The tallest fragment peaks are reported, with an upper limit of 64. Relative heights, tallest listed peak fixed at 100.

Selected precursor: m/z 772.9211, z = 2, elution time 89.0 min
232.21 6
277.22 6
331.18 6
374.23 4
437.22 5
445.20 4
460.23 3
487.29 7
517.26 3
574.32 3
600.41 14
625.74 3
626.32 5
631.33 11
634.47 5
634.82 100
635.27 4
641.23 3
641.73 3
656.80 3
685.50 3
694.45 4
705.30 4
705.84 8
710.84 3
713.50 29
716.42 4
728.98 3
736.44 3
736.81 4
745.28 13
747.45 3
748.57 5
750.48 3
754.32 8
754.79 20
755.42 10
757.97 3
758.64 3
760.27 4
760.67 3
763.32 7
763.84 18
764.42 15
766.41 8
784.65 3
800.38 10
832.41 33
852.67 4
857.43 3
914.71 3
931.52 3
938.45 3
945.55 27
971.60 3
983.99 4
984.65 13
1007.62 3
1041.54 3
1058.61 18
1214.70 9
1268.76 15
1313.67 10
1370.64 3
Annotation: y2 (232.21) | y3 (331.18) | y4 (460.23) | y5 (574.32) | y6 (631.33) | y7 (745.28) | y8 (832.41) | y9 (945.55) | y10 (1058.61) | y12 (1268.76) | y12^2 (634.82) | y13^2 (716.42) | b2 (277.22) | b3 (374.23) | b4 (487.29) | b5 (600.41) | b6 (713.50) | b7 (800.38) | b8 (914.71) | b9 (971.60) | b11 (1214.70) | b12 (1313.67) | b13 (1370.64) | y10-17 (1041.54) | a6 (685.50) | parent-18^2 (763.84)
ID: LYPILLSNGNEVGR, 99%
Modifications: none
Elemental formula: C69H113N19O21
Calculated monoisotopic mass: 1543.8358 Da
Intensity explained: 65%
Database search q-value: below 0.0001
Protein: Aminopeptidase N (AB1Y20_007280, A0AB34IX24)
Residues: 186-199
Precursor neutral mass: 1543.828 Da

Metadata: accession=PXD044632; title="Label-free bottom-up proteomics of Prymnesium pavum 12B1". The sample analysed here came from Prymnesium parvum. Digestion was done with trypsin. The spectra come from Orbitrap Fusion, and fragmentation was by CID. Fragment m/z values are accurate only to about 0.5.